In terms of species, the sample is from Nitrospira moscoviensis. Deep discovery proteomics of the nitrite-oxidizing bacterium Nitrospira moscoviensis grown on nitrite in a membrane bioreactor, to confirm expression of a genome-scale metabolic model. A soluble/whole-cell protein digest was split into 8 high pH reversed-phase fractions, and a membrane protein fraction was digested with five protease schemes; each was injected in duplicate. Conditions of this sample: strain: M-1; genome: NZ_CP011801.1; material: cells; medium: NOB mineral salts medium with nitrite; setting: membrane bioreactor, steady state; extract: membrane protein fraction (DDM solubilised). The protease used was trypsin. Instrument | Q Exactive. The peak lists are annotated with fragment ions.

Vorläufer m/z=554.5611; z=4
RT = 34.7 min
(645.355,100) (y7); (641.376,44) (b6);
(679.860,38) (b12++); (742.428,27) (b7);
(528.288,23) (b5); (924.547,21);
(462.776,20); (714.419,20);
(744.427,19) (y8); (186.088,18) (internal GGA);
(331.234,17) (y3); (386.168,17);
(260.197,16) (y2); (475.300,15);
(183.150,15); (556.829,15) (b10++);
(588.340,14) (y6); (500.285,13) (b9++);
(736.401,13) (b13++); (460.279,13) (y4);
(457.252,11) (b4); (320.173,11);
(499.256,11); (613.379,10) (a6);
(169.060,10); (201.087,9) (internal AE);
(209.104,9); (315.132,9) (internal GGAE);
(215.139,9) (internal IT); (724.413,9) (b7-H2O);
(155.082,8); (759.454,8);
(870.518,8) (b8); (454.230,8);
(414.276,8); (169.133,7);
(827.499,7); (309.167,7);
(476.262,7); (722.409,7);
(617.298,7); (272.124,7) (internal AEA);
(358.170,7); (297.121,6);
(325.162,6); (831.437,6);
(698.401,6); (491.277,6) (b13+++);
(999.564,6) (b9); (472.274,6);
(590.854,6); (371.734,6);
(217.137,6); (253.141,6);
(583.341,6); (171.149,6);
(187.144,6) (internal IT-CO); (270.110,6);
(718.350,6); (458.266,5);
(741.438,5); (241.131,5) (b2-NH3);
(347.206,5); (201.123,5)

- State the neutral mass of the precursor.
  The calculation (m/z − 1.00728) × 4 returns 2214.215 Da.

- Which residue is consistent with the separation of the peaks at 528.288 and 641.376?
  The gap amounts to 113.088; the matching residue is leucine or isoleucine (L/I) at residue mass 113.084.

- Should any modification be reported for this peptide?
  None.

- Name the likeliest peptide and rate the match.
  TRQAAITKELMDIVGGAEALK (99%)

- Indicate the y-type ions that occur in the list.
  y2, y3, y4, y6, y7 and y8.

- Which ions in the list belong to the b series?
  b4, b5, b6, b7, b8, b9, b10, b12 and b13.

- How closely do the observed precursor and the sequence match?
  The theoretical m/z is 554.5583, which gives an error of +5.0 ppm.

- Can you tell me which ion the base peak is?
  You are looking at y7 at m/z 645.355, which corresponds to the last 7 residues (GGAEALK), charge 1+.